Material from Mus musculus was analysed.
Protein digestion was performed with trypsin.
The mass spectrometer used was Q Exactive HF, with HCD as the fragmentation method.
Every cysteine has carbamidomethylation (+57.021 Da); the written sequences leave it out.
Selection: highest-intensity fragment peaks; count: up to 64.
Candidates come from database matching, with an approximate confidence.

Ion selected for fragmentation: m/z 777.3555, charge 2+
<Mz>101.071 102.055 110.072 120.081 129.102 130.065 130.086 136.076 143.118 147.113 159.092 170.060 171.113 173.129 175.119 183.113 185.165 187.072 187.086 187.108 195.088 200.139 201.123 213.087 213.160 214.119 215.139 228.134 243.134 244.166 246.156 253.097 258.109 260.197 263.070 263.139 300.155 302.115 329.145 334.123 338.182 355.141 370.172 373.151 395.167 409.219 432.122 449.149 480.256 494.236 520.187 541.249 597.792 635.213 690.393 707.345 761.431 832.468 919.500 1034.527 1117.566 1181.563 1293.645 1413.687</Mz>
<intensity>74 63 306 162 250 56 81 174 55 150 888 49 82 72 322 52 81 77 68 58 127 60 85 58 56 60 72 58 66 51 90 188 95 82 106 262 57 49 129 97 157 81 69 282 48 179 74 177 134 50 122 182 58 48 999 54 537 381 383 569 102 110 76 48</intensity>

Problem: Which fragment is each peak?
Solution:
136.08  imm Y
159.09  imm W
175.12  y1
187.07  b2
263.07  internal-M(ox)D
302.12  internal-DW
334.12  internal-WM(ox)
338.18  y2
355.14  b3-H2O
373.15  b3
409.22  y3
449.15  internal-DWM(ox)
480.26  y4
520.19  b4
635.21  b5
690.39  y6
761.43  y7
832.47  y8
919.50  y9
1034.53  y10
1117.57  y11-CH4SO
1181.56  y11

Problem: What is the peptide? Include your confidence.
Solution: ADWM(ox)DSAAPLAAYR, 0.99

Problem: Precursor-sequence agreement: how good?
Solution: Against the calculated m/z of 777.3563, the error is -1.0 ppm.

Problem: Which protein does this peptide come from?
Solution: Peroxisomal acyl-coenzyme A oxidase 3 (Acox3, Q9EPL9), residues 506 to 519.